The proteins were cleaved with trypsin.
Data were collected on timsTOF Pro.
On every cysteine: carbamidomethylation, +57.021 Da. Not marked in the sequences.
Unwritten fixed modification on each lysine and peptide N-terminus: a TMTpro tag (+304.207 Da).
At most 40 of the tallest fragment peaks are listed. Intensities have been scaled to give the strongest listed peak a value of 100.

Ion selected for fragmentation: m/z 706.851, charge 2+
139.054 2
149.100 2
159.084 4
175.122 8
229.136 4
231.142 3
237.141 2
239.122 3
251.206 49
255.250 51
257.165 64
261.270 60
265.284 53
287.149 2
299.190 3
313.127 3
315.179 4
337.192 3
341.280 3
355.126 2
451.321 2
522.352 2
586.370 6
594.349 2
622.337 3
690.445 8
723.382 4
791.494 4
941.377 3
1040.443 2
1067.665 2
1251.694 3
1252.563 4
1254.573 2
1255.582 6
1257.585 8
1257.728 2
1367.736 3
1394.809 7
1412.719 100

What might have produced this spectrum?
  CCSDNVVVR	almost certain

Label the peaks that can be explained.
y1 175.12, y2-NH3 257.17, y5 586.37, b5 941.38, b6 1040.44
Looks chimeric with: TSETPAAK, 2+, precursor 706.92. Ions: y1 451.32, b3 622.34, y4 690.45, b4 723.38, y5 791.49